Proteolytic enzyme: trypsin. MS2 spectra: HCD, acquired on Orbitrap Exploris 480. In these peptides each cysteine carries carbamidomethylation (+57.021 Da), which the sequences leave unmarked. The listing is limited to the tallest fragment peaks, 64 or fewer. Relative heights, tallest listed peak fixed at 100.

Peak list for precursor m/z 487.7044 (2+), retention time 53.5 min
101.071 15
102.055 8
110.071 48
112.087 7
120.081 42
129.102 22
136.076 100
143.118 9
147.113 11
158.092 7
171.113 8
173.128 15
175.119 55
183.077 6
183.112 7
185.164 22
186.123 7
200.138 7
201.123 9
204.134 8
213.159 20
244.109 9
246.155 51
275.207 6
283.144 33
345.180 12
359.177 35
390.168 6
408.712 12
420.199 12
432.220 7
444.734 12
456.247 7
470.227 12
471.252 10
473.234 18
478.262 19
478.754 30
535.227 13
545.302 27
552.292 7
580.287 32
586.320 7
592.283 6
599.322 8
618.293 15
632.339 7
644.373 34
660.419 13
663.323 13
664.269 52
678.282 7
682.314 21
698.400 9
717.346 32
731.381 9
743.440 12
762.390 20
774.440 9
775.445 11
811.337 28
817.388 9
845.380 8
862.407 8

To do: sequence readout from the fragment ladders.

The precursor at m/z 487.7044, charge 2+, has a neutral mass of 973.394 Da.

The y-ion series, read from the C-terminus, with a start of 19.018 (water plus a proton):
y1 175.119: +156.101 = R
y3 420.199: +245.080 = a gap that could be M + N
y4 535.227: +115.028 = D
y5 664.269: +129.042 = E
y6 811.337: +147.068 = F
Remainder from the last y ion to MH+: 163.06 = Y

From these steps alone: YFED{245.080}R.

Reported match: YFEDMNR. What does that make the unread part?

245.080 = MN (calculated 245.083)
The peptide's calculated mass is 973.396 Da.

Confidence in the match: near certain, 99%
Fragment assignments:
  175.119 y1
  420.199 y3
  535.227 y4
  664.269 y5
  811.337 y6
  158.092 y1-17
  283.144 a2
  102.055 E immonium
  112.087 R-17 immonium
  120.081 F immonium
  136.076 Y immonium
Probable co-eluting peptide: RPYYHVVLADAR (3+, m/z 487.26): y2 246.155, y4 432.220, y5 545.302, b4 580.287, y6 644.373, b5 717.346, y7 743.440